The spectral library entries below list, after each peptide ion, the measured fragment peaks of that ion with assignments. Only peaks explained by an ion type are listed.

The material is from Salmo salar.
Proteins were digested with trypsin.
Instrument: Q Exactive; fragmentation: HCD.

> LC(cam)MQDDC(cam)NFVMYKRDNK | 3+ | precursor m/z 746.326
m/z=246.127 intensity=37 ion=a2
m/z=260.106 intensity=13 ion=MQ internal
m/z=261.157 intensity=13 ion=y2
m/z=274.122 intensity=100 ion=b2
m/z=292.166 intensity=13 ion=YK internal
m/z=660.379 intensity=20 ion=y5
m/z=823.441 intensity=53 ion=y6
m/z=852.874 intensity=42 ion=y13++
m/z=908.392 intensity=46 ion=y14-NH3++
m/z=916.907 intensity=14 ion=y14++
m/z=917.404 intensity=20 ion=y14++ iso1
m/z=937.464 intensity=21 ion=y7-NH3
m/z=954.484 intensity=85 ion=y7
m/z=973.910 intensity=40 ion=y15-NH3++
m/z=982.420 intensity=47 ion=y15++
m/z=1053.552 intensity=48 ion=y8
m/z=1200.614 intensity=17 ion=y9
m/z=1687.711 intensity=15 ion=y13-NH3
ID confidence: 0.99